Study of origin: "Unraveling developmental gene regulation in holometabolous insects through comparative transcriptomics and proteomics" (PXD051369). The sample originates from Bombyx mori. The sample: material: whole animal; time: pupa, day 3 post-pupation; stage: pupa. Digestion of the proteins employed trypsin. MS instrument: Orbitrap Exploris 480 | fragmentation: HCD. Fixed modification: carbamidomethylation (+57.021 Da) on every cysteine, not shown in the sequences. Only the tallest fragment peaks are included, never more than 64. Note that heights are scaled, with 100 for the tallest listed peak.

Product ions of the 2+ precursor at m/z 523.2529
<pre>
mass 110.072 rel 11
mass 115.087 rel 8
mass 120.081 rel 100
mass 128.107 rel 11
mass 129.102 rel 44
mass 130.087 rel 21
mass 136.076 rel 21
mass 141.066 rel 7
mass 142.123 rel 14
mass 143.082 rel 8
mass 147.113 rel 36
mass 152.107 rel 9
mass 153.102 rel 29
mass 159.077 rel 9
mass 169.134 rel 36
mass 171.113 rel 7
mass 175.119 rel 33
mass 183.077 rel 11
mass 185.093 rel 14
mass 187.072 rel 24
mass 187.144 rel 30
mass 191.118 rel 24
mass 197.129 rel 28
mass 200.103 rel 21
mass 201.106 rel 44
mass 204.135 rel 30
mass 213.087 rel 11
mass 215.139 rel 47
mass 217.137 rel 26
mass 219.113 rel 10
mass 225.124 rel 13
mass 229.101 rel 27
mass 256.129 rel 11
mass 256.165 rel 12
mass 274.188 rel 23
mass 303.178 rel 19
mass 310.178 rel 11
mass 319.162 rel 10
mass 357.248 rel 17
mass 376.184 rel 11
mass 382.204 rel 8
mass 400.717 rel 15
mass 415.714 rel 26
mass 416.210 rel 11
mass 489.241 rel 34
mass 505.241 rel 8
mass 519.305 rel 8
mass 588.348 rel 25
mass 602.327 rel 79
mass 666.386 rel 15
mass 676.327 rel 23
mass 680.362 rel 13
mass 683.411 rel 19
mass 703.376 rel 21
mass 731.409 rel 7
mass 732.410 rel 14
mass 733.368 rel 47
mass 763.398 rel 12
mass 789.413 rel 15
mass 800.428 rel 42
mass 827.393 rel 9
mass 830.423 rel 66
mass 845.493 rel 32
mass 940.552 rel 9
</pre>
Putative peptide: FAM[+15.9949]ADALYK, 0.90
Mods: oxidation on M3 | Chemical formula: C48H72N10O14S | Bonds covered: 4 of 8 | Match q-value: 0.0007 | Taxon: Bombyx mori | Neutral mass: 1044.491 Da | Order taken from the database: F1-A2, A4-L7
Assignments:
<pre>
mass 110.072 rel 11 assignment ?
mass 115.087 rel 8 assignment ?
mass 120.081 rel 100 assignment F immonium
mass 128.107 rel 11 assignment ?
mass 129.102 rel 44 assignment y1-H2O
mass 130.087 rel 21 assignment y1-NH3
mass 136.076 rel 21 assignment Y immonium
mass 141.066 rel 7 assignment ?
mass 142.123 rel 14 assignment ?
mass 143.082 rel 8 assignment ?
mass 147.113 rel 36 assignment y1
mass 152.107 rel 9 assignment ?
mass 153.102 rel 29 assignment ?
mass 159.077 rel 9 assignment ?
mass 169.134 rel 36 assignment ?
mass 171.113 rel 7 assignment ?
mass 175.119 rel 33 assignment ?
mass 183.077 rel 11 assignment ?
mass 185.093 rel 14 assignment ?
mass 187.072 rel 24 assignment ?
mass 187.144 rel 30 assignment ?
mass 191.118 rel 24 assignment a2
mass 197.129 rel 28 assignment ?
mass 200.103 rel 21 assignment ?
mass 201.106 rel 44 assignment b2-H2O
mass 204.135 rel 30 assignment ?
mass 213.087 rel 11 assignment ?
mass 215.139 rel 47 assignment ?
mass 217.137 rel 26 assignment ?
mass 219.113 rel 10 assignment b2
mass 225.124 rel 13 assignment ?
mass 229.101 rel 27 assignment ?
mass 256.129 rel 11 assignment ?
mass 256.165 rel 12 assignment ?
mass 274.188 rel 23 assignment ?
mass 303.178 rel 19 assignment ?
mass 310.178 rel 11 assignment y2
mass 319.162 rel 10 assignment ?
mass 357.248 rel 17 assignment ?
mass 376.184 rel 11 assignment ?
mass 382.204 rel 8 assignment ?
mass 400.717 rel 15 assignment ?
mass 415.714 rel 26 assignment ?
mass 416.210 rel 11 assignment ?
mass 489.241 rel 34 assignment ?
mass 505.241 rel 8 assignment ?
mass 519.305 rel 8 assignment ?
mass 588.348 rel 25 assignment ?
mass 602.327 rel 79 assignment ?
mass 666.386 rel 15 assignment ?
mass 676.327 rel 23 assignment ?
mass 680.362 rel 13 assignment y6
mass 683.411 rel 19 assignment ?
mass 703.376 rel 21 assignment ?
mass 731.409 rel 7 assignment ?
mass 732.410 rel 14 assignment ?
mass 733.368 rel 47 assignment ?
mass 763.398 rel 12 assignment y7-CH4SO
mass 789.413 rel 15 assignment ?
mass 800.428 rel 42 assignment ?
mass 827.393 rel 9 assignment y7
mass 830.423 rel 66 assignment ?
mass 845.493 rel 32 assignment ?
mass 940.552 rel 9 assignment ?
</pre>